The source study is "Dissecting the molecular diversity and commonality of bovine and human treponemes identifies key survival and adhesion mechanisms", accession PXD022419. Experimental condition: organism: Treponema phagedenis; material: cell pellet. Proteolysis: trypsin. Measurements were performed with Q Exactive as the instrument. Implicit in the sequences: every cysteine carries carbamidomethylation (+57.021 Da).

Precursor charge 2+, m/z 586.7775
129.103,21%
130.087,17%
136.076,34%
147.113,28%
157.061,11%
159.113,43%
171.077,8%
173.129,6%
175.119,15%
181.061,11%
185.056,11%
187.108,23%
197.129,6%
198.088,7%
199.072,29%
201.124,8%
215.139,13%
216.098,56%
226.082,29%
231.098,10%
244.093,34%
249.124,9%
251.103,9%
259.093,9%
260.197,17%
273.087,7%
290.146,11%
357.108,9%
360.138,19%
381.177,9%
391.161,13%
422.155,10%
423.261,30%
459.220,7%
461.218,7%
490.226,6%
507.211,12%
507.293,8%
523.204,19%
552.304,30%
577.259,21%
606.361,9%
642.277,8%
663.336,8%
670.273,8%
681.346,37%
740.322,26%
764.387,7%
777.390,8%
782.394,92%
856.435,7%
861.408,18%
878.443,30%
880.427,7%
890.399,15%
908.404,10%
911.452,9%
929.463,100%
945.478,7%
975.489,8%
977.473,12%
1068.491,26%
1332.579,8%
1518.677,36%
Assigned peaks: y1 147.113 | y2 260.197 | y3 423.261 | y4 552.304 | y5 681.346 | y6 782.394 | y7 929.463 | b2 244.093 | b3 391.161 | y1-H2O 129.103 | y1-NH3 130.087 | y5-H2O 663.336 | y6-H2O 764.387 | y7-H2O 911.452 | b2-H2O 226.082 | a2 216.098 | int TE 231.098 | int FT 249.124 | int EE 259.093 | int TEE 360.138 | int EEY 422.155 | int EFTE 507.211 | int TEEY 523.204 | imm(Y) 136.076
Candidates:
  NEFTEEYLK [confident]
PTMs: none
Formula: C53H77N11O19
Precursor error: +0.6 ppm
Explained intensity: 55%
Precursor neutral mass: 1171.540 Da
Order not fixed by the main ion series: N1-E2